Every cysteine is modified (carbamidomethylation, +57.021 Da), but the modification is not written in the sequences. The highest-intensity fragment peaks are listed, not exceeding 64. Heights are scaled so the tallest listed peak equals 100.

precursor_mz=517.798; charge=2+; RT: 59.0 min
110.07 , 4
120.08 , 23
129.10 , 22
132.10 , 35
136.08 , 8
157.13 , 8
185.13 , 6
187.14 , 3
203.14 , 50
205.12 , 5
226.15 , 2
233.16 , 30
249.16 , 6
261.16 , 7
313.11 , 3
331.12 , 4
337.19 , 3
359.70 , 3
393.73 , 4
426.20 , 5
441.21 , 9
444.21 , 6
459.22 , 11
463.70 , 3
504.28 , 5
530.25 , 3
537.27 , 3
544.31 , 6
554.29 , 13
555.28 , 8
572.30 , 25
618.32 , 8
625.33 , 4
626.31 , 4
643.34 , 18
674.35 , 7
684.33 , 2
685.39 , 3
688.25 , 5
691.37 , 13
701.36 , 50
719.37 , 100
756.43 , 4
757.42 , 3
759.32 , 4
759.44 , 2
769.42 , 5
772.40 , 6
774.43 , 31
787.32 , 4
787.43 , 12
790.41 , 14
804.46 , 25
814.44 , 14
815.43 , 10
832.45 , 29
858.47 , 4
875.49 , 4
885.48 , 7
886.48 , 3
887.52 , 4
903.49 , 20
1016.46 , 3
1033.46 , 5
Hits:
- FIKDNTLAL [99%]
Modifications: none
Cleavages seen: 7 of 8
From protein: NEDD4-binding protein 2 (N4BP2, Q86UW6)
Position in protein: 227-235
Residues the ladder does not order: K3-D4
Peaks accounted for:
120.08: immonium F
132.10: y1
185.13: y2-H2O
203.14: y2
233.16: a2
261.16: b2
313.11: DNT-H2O internal
331.12: DNT internal
444.21: DNTL internal
459.22: KDNT internal
504.28: b4
618.32: b5
691.37: a6
701.36: b6-H2O
719.37: b6
756.43: y7-H2O
774.43: y7
804.46: a7
814.44: b7-H2O
815.43: b7-NH3
832.45: b7
875.49: a8
885.48: b8-H2O
887.52: y8
903.49: b8

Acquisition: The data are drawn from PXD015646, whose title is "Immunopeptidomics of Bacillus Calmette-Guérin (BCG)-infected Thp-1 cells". Measurement was carried out with no protease digestion. Spectra were acquired on Orbitrap Fusion Lumos.